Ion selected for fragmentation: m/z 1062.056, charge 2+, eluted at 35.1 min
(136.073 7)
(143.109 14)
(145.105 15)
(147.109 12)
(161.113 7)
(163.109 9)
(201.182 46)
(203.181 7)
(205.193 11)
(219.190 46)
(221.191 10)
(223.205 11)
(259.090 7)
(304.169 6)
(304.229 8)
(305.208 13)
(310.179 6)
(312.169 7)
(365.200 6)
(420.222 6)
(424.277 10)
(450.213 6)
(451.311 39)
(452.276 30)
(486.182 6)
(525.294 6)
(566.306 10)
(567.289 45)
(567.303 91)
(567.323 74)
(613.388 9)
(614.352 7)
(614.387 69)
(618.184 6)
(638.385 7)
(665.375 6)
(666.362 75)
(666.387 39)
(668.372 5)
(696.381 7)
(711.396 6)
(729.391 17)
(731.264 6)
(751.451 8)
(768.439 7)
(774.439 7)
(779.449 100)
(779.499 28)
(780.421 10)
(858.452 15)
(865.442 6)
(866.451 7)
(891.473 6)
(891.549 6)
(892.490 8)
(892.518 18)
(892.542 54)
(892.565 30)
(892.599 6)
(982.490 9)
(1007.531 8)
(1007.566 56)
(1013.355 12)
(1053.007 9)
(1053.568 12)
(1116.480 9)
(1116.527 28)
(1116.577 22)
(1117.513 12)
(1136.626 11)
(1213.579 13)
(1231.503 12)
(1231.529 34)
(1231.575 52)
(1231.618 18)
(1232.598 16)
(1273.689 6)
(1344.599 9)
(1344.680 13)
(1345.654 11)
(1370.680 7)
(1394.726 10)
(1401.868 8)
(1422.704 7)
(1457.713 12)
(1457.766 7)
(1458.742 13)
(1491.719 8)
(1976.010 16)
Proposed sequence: [iTRAQ8plex]-FDVLIN[Deamidated]EEEDYK[iTRAQ8plex]
Estimated probability: 99%
Modified residues: an iTRAQ 8-plex tag on the N-terminus, deamidation on N6 and an iTRAQ 8-plex tag on K12 | Intensity explained: 39% | Backbone bonds with an ion: 11 of 11 | Stretches of unproven order: none
Interpreted peaks: [(451.311, "y1"), (452.276, "b1"), (567.303, "b2"), (614.387, "y2"), (638.385, "a3"), (666.387, "b3"), (711.396, "y3-H2O"), (779.449, "b4"), (858.452, "y4"), (892.542, "b5"), (1007.566, "b6"), (1116.527, "y6"), (1136.626, "b7"), (1231.575, "y7"), (1394.726, "b9"), (1457.713, "y9"), (1491.719, "b10-H2O")]

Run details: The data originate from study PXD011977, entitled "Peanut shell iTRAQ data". The sample was taken from Arachis hypogaea. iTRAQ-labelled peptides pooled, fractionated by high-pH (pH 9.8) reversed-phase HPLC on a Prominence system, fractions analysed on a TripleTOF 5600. Recorded for this sample: run type: fraction series; material: shell; extract: high-pH reversed-phase peptide fraction; itraq channels: mixed treatment conditions. Digestion protease: trypsin. Mass spectrometer: TripleTOF 5600.